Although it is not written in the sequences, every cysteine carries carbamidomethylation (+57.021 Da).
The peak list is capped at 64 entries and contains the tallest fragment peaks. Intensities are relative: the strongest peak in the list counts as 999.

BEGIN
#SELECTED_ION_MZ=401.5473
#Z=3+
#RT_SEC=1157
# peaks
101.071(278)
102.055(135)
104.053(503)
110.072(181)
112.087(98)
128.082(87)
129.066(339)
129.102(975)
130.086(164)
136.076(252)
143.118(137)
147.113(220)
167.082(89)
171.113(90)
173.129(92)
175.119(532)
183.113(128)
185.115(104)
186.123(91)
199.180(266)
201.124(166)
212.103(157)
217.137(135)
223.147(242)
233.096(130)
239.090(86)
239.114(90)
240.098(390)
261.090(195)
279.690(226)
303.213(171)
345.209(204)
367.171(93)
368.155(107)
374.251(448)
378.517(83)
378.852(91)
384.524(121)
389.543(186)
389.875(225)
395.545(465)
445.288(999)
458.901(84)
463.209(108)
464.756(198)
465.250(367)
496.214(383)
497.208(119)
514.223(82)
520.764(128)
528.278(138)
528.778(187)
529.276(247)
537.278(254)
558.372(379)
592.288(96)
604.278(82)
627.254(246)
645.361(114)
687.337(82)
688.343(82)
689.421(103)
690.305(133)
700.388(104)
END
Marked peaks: 101.071 -> a_1 | 102.055 -> immonium E | 104.053 -> immonium M | 112.087 -> immonium R-NH3 | 175.119 -> y_1 | 223.147 -> y_4++ | 233.096 -> internal EM-CO | 239.114 -> b_2-H2O | 240.098 -> b_2-NH3 | 261.090 -> internal EM | 279.690 -> y_5++ | 303.213 -> y_2 | 345.209 -> y_6++ | 367.171 -> b_3-H2O | 368.155 -> b_3-NH3 | 374.251 -> y_3 | 395.545 -> p-H2O+++ | 445.288 -> y_4 | 464.756 -> y_8-H2O++ | 465.250 -> y_8-NH3++ | 496.214 -> b_4-H2O | 514.223 -> b_4 | 529.276 -> y_9-NH3++ | 558.372 -> y_5 | 627.254 -> b_5-H2O
Match: QQQEMLAAKR
Confidence: 0.99
Modified residues: none
Calculated mass: 1201.6237 Da
Error: -3.0 ppm
Bonds covered: 6 of 9
Order not fixed by the main ion series: Q1-E4

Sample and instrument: Organism(s): Homo sapiens. Recorded for this sample: strain: HEK293T; medium: DMEM with 10% fetal calf serum and 2 mM glutamine; method: Q Exactive, HCD, label-free. The proteins underwent trypsin digestion. Fragmented using HCD.